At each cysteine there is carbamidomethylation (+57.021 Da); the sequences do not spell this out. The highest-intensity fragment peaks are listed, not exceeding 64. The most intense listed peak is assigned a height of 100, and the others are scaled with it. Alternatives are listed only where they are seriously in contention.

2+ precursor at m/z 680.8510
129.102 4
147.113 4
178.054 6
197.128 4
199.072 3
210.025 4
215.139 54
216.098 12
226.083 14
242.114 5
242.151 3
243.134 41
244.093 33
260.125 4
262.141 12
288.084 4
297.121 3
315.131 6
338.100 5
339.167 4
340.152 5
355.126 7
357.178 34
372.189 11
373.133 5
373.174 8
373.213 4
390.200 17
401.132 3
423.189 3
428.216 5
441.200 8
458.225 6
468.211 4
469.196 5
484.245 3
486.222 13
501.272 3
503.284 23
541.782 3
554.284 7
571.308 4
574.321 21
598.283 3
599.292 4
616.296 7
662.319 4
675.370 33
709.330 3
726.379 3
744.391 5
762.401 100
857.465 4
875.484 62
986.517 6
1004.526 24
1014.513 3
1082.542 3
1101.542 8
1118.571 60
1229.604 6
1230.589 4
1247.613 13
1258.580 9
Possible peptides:
  LENELSTALQDK 99%
Modifications: none
Chemical formula: C57H97N15O23
Monoisotopic mass: 1359.6882 Da
Intensity explained: 84%
Bond coverage: 11 of 11
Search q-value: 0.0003
Protein: Nuclear mitotic apparatus protein 1 (Numa1, E9Q7G0)
Location: 360-371
Neutral mass: 1359.687 Da
Order not fixed by the main ion series: none
Fragment assignments:
129.102 4 y(1)-H2O+
147.113 4 y(1)+
178.054 6 ?
197.128 4 ?
199.072 3 ?
210.025 4 ?
215.139 54 a(2)+
216.098 12 internal EN-CO
226.083 14 internal EN-H2O
242.114 5 internal STA-H2O
242.151 3 internal LQ
243.134 41 b(2)+
244.093 33 internal EN
260.125 4 internal STA
262.141 12 y(2)+
288.084 4 ?
297.121 3 ?
315.131 6 ?
338.100 5 ?
339.167 4 b(3)-H2O+
340.152 5 b(3)-NH3+
355.126 7 ?
357.178 34 b(3)+
372.189 11 y(3)-H2O+
373.133 5 ?
373.174 8 y(3)-NH3+
373.213 4 ?
390.200 17 y(3)+
401.132 3 ?
423.189 3 ?
428.216 5 internal ALQD
441.200 8 ?
458.225 6 a(4)+
468.211 4 b(4)-H2O+
469.196 5 b(4)-NH3+
484.245 3 ?
486.222 13 b(4)+
501.272 3 ?
503.284 23 y(4)+
541.782 3 ?
554.284 7 ?
571.308 4 ?
574.321 21 y(5)+
598.283 3 ?
599.292 4 ?
616.296 7 ?
662.319 4 ?
675.370 33 y(6)+
709.330 3 ?
726.379 3 ?
744.391 5 y(7)-H2O+
762.401 100 y(7)+
857.465 4 ?
875.484 62 y(8)+
986.517 6 y(9)-H2O+
1004.526 24 y(9)+
1014.513 3 ?
1082.542 3 b(10)-NH3+
1101.542 8 y(10)-NH3+
1118.571 60 y(10)+
1229.604 6 y(11)-H2O+
1230.589 4 y(11)-NH3+
1247.613 13 y(11)+
1258.580 9 ?

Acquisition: The sample is from Mus musculus. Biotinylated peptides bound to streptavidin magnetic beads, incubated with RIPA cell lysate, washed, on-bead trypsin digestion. Sample conditions: strain: EGFP-SSC cell line; material: spermatogonial stem cell lysate; treatment: H3K9me2 peptide bait; time: 48 h differentiation co-culture; extract: biotin-streptavidin peptide pull-down, on-bead digest. Peptides were produced with trypsin as the protease. Spectra were acquired on Orbitrap Fusion Lumos. Fragments with a clear isotope pattern were recalculated as singly charged ions.